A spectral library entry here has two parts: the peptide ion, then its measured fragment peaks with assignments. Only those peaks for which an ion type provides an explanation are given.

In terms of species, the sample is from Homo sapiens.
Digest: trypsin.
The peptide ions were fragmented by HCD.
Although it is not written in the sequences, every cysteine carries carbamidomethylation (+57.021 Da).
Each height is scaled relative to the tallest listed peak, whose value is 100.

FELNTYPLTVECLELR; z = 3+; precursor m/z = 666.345
```
120.081 | 100.0 [immonium F]
136.076 | 80.4 [immonium Y]
173.129 | 25.4 [int TV-CO]
175.120 | 39.6 [y1]
183.150 | 49.2 [int PL-CO]
201.124 | 29.5 [int TV]
211.145 | 25.7 [int PL]
215.139 | 7.1 [int LT]
216.099 | 6.7 [int NT]
228.135 | 10.0 [int LN]
229.119 | 10.2 [int VE]
243.135 | 7.1 [int EL]
249.124 | 66.5 [a2]
271.176 | 8.4 [y2-NH3]
277.120 | 57.1 [b2]
288.204 | 69.5 [y2]
294.182 | 40.5 [int PLT-H2O]
311.172 | 8.2 [int LNT-H2O]
312.193 | 19.8 [int PLT]
329.183 | 22.0 [int LNT]
379.164 | 9.5 [int NTY]
390.200 | 19.4 [b3]
417.246 | 26.2 [y3]
530.330 | 48.0 [y4]
587.282 | 12.7 [b5-H2O]
605.295 | 29.9 [b5]
750.352 | 26.0 [b6-H2O]
768.357 | 42.4 [b6]
1229.669 | 32.4 [y10]
```
Assignment confidence: 0.99